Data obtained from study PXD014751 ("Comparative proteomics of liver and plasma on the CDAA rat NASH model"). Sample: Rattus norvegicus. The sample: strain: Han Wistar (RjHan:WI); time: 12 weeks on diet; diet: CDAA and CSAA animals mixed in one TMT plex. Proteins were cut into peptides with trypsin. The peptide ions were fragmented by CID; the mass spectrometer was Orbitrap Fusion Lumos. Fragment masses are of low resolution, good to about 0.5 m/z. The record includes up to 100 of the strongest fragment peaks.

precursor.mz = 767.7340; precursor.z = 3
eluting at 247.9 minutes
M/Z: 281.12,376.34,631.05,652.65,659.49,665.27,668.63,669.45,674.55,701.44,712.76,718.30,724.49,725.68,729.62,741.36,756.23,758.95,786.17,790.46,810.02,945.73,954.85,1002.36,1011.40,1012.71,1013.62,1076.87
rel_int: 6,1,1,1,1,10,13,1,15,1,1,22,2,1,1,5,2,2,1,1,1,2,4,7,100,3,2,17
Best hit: (tmt)-GLTLSWIGDGNNILHSIMM
Est. probability: 60%
Neutral mass: 2300.180 Da
Assignments:
- y2, 281.12
- b16-H2O++, 945.73
- b16++, 954.85
- b17++, 1011.40
- b18++, 1076.87